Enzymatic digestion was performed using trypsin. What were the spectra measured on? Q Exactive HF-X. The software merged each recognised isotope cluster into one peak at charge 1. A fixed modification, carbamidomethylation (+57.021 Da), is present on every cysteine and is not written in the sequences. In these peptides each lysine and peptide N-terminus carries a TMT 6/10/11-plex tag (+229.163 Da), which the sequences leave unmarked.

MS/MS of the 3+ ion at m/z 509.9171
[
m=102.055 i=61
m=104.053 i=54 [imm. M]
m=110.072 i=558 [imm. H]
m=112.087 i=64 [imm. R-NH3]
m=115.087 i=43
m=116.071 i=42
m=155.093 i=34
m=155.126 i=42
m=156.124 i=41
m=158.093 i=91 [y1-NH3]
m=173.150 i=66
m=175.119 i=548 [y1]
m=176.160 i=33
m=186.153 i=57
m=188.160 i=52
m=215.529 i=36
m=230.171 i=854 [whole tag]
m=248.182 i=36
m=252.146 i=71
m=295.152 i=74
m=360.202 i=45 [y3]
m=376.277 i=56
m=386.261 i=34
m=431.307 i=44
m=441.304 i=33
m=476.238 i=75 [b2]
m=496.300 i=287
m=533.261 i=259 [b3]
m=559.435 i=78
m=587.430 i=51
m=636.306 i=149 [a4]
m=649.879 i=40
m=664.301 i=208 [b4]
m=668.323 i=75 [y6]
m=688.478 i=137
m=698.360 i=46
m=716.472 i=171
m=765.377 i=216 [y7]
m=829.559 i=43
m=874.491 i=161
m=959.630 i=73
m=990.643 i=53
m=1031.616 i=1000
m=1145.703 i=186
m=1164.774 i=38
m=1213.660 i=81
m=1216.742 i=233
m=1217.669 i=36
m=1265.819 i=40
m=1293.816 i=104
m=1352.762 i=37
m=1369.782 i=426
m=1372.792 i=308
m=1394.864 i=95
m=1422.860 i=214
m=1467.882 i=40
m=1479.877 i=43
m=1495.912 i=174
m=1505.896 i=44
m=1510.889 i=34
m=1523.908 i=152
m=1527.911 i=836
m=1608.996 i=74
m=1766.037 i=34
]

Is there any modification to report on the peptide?
No, none.

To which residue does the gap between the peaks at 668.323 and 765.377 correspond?
For a gap of 97.054, the match is proline (P), with residue mass 97.053.

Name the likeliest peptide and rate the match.
MDGMVPGNHQGR [confident, 99%]

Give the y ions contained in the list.
y1, y3, y6 and y7.

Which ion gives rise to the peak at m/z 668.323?
Peak m/z 668.323 -> y6: the last 6 residues (GNHQGR), charge 1+.

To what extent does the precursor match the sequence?
The theoretical m/z is 509.9168, which gives an error of +0.6 ppm.